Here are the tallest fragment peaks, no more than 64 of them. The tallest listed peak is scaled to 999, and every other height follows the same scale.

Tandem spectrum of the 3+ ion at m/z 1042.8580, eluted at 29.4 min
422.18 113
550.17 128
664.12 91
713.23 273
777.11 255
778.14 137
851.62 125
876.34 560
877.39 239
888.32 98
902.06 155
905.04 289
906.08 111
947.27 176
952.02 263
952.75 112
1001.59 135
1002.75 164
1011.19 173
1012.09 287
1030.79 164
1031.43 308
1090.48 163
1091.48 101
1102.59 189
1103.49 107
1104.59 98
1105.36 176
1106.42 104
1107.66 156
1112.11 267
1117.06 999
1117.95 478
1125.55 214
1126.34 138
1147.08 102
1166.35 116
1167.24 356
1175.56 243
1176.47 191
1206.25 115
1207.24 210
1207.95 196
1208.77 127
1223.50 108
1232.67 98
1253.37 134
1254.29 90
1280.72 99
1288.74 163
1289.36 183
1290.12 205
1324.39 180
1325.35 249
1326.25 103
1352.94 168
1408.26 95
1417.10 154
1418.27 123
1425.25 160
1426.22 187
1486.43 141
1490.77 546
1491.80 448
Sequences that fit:
  SNLYWLGAGYQATPALTLTGTAYYQQFK - 99%
Mods: none; Elemental formula: C147H212N34O42; Calculated mass: 3125.5498 Da; Precursor error: +0.7 ppm; Intensity explained: 49%; Bond coverage: 17 of 27; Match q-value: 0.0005
Annotation: 422.18 = y3; 550.17 = y4; 664.12 = b5; 713.23 = y5; 777.11 = b6; 778.14 = b6 isotope; 851.62 = y15++; 876.34 = y6; 877.39 = y6 isotope; 888.32 = b8-NH3; 902.06 = y16++; 947.27 = y7; 952.02 = b18-H2O++; 1001.59 = y18++; 1090.48 = b21++; 1105.36 = y9; 1106.42 = y9 isotope; 1117.06 = b22-H2O++; 1147.08 = y21++; 1175.56 = y22++; 1206.25 = y10; 1253.37 = b11; 1254.29 = b11 isotope; 1289.36 = b24++; 1324.39 = b12; 1325.35 = y24++; 1352.94 = b25++; 1417.10 = b26++; 1490.77 = b27++

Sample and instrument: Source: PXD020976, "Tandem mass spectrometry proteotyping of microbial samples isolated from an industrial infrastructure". Peptides were produced with trypsin as the protease. MS/MS acquired on LTQ Orbitrap. Low-resolution MS/MS; allow 0.5 m/z on fragment masses.